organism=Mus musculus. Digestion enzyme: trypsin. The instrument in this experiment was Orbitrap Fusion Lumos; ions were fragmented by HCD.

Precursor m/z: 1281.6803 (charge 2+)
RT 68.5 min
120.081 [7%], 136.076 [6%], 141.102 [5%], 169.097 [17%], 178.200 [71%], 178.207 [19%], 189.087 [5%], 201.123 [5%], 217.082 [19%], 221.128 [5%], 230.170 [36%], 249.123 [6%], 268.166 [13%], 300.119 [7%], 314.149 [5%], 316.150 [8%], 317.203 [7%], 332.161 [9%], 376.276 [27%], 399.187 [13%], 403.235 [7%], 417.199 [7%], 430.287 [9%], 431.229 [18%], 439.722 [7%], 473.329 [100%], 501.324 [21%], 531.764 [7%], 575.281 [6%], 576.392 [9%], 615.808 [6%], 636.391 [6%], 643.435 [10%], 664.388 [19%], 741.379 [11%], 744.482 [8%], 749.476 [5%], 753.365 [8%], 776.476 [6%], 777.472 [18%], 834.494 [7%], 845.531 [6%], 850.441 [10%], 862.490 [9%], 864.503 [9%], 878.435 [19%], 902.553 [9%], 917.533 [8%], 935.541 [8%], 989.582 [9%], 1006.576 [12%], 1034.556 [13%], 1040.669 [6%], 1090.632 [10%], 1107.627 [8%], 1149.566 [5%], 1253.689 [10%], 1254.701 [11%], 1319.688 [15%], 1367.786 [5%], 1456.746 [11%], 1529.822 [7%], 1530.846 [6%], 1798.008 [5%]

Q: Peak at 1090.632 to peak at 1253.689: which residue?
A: Gap: 163.057 | Match: tyrosine (Y) | Residue mass: 163.063

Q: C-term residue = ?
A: K, that is, lysine.

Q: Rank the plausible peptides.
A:
#1 SEVTFTTPAVYIYTSGTTGLPK[+229.1629]: almost certain, 99%

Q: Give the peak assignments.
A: 473.33 is y2, 230.17 is intact tag, 376.28 is y1, 217.08 is b2, 431.23 is int(PAVY), 268.17 is int(PAV), 399.19 is b4-H2O, 1254.70 is y10 isotope, 643.44 is y4, 1253.69 is y10, 1090.63 is y9, 989.58 is y8, 902.55 is y7, 744.48 is y5, 316.15 is b3, 417.20 is b4, 120.08 is Imm-F, 845.53 is y6, 136.08 is Imm-Y, 189.09 is a2